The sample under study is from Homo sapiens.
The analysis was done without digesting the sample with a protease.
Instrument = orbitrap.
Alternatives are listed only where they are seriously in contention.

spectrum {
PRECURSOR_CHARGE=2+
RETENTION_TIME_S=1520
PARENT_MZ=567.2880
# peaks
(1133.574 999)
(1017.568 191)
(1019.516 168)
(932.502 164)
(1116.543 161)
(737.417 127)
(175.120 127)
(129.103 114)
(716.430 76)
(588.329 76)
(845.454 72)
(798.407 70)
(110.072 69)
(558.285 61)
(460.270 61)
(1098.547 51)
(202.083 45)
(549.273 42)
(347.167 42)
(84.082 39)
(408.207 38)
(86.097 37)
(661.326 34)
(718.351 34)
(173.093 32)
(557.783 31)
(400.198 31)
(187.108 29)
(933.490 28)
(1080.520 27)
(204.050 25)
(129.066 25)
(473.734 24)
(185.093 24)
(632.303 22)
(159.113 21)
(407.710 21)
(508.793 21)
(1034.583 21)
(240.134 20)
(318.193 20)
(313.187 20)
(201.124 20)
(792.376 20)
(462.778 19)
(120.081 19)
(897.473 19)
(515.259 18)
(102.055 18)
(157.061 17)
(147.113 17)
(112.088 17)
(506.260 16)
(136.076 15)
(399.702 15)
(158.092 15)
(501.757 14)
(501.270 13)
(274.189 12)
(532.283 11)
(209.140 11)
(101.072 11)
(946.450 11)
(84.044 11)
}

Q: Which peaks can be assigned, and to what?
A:
84.04 immonium E-H2O
84.08 immonium K-NH3
101.07 immonium Q
102.06 immonium E
112.09 immonium R-NH3
158.09 y1-NH3+
175.12 y1+
202.08 b2+
274.19 y2+
460.27 y3+
501.27 y8-H2O++
501.76 y8-NH3++
558.29 p-H2O++
588.33 y4+
716.43 y5+
932.50 y7+
1133.57 p+

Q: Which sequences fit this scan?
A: NSSEKQWVR, very high, 99%

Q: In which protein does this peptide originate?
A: U3 small nucleolar RNA-associated protein 4 homolog (UTP4, Q969X6), residues 271 to 279.